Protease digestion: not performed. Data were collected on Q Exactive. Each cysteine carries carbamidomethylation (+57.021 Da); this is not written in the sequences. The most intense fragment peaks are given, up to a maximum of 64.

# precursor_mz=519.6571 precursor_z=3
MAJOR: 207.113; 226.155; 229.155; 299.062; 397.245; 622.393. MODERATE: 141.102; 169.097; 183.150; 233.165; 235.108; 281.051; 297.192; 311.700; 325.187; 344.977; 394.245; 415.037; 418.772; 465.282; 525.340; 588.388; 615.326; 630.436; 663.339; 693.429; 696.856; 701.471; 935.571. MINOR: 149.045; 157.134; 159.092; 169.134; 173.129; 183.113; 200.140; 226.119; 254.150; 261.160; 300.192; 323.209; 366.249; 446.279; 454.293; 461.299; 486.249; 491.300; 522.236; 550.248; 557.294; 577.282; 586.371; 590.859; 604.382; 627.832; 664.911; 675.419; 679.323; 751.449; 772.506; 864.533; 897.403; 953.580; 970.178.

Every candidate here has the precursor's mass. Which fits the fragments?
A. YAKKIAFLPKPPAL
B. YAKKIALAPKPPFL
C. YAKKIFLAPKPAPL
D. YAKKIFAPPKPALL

C, that is, YAKKIFLAPKPAPL. Matched ions (b and y): 11 for A, 5 for B, 15 for C and 5 for D.

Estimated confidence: high
Fragment ions: 141.102: AP-28 internal; 169.097: AP internal; 200.140: AK internal; 207.113: a2; 226.155: PK internal; 229.155: y2; 233.165: IF-28 internal; 235.108: b2; 261.160: IF internal; 297.192: APK internal; 300.192: y3; 311.700: y6^2+; 323.209: PKP internal; 394.245: APKP internal; 397.245: y4; 491.300: b4; 525.340: y5; 586.371: b5-18; 604.382: b5; 622.393: y6; 664.911: b12^2+; 693.429: y7; 751.449: b6; 864.533: b7; 935.571: b8; 953.580: y9